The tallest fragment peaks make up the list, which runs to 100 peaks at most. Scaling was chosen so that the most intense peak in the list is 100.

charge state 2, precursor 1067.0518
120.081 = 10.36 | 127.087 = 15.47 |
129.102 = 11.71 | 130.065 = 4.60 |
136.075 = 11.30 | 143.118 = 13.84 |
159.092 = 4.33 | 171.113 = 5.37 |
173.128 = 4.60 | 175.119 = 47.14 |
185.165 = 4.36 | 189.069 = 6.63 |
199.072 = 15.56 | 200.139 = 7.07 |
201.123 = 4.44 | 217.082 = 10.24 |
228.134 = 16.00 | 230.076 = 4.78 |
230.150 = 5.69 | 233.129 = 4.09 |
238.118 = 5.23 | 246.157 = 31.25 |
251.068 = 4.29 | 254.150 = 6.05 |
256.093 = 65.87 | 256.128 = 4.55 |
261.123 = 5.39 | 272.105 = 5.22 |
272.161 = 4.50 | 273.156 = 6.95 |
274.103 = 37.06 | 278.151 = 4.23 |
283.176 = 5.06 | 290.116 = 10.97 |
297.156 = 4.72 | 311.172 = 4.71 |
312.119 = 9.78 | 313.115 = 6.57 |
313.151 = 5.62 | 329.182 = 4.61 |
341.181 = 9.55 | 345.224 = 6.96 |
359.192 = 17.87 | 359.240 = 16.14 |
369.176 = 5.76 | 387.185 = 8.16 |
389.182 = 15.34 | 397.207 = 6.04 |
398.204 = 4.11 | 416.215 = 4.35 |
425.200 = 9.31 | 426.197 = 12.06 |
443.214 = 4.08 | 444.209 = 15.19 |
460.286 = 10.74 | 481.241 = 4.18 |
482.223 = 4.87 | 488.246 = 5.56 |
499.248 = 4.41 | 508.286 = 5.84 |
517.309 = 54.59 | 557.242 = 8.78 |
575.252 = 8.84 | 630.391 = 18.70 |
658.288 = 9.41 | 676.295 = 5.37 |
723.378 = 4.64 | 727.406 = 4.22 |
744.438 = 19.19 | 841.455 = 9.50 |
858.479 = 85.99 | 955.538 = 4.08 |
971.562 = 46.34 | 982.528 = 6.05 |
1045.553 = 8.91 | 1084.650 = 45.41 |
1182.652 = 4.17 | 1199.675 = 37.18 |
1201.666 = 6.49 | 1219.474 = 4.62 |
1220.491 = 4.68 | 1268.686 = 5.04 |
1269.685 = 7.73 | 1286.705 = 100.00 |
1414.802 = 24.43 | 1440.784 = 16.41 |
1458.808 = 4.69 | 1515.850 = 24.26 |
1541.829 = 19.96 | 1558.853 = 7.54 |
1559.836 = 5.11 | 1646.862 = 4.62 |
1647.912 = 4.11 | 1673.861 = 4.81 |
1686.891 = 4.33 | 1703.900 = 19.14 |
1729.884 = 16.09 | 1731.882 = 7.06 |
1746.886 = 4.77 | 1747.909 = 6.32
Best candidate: DTGIGMTK(+43.01)SDLINNLGTIAR - high, 90%
Calculated monoisotopic mass: 2132.0896 Da | Precursor mass error: -0.2 ppm | Bond coverage: 18 of 19
Peak identities: 175.119: y1, 246.157: y2, 359.240: y3, 460.286: y4, 517.309: y5, 630.391: y6, 744.438: y7, 858.479: y8, 971.562: y9, 1084.650: y10, 1199.675: y11, 1286.705: y12, 1558.853: y14, 217.082: b2, 274.103: b3, 387.185: b4, 444.209: b5, 575.252: b6, 676.295: b7, 727.406: y7-NH3, 841.455: y8-NH3, 1182.652: y11-NH3, 1268.686: y12-H2O, 1269.685: y12-NH3, 1440.784: y13-NH3, 1541.829: y14-NH3, 1729.884: y16-NH3, 199.072: b2-H2O, 256.093: b3-H2O, 369.176: b4-H2O, 426.197: b5-H2O, 557.242: b6-H2O, 658.288: b7-H2O, 359.192: a4, 416.215: a5, 143.118: GI-CO internal, 171.113: GI internal, 189.069: GM internal, 200.139: IN-CO internal, 228.134: IN internal, 254.150: TGI-H2O internal, 272.105: GMT-H2O internal, 272.161: TGI internal, 273.156: TK(+43.01) internal, 290.116: GMT internal, 329.182: TGIG internal

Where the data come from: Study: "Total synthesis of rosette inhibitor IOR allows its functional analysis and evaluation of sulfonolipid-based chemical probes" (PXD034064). Proteolysis was carried out with trypsin.